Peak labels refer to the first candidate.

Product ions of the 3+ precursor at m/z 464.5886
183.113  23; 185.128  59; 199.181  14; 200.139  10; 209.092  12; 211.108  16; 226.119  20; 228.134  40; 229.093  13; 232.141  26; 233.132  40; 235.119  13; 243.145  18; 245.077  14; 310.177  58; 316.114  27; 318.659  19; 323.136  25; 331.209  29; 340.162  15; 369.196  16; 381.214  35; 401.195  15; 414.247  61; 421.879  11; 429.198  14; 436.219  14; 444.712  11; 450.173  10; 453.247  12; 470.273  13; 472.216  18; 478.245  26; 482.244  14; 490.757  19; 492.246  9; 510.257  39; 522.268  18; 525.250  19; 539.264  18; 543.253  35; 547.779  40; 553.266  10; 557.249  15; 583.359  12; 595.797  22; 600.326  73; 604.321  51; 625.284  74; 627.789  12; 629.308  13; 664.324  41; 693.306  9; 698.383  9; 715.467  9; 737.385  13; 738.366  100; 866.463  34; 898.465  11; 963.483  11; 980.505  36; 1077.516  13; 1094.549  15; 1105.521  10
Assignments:
y2+ +YK: 310.177
y3+ +A: 381.214
y4+ +E: 510.257
y5+ +D: 625.284
y6+ +I: 738.366
y7+ +K: 866.463
y8+ +N: 980.505
y8++: 490.757
y9+ +N: 1094.549
y9++: 547.779
y10++ +L: 604.321
b2+ +AI: 185.128
y4-H2O+: 492.246
y8-NH3+: 963.483
y8-NH3++: 482.244
y9-NH3+: 1077.516
y9-NH3++: 539.264
int LN-CO: 200.139
int LN: 228.134
int NN: 229.093
int NK: 243.145
int DE: 245.077
int DEA: 316.114
int IDEA: 429.198
int LNNK: 470.273
Candidates:
1. AILNNKIDEAYK: 99%
Mods: none; Molecular formula: C62H102N16O20; Theoretical neutral mass: 1390.7456 Da; Mass error: -1.2 ppm; Bond coverage: 9 of 11; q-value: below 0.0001; Protein: CRISPR-associated protein, TM1801 family (CT1132, Q8KDC2); Protein's organism: Chlorobaculum tepidum; Stretches of unproven order: A1-I2, Y11-K12

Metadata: Sample organism: Chlorobaculum tepidum TLS. Experimental condition: material: whole cell lysate; time: 40 hours post incubation. Proteolysis: trypsin. Precursor fragmentation: HCD.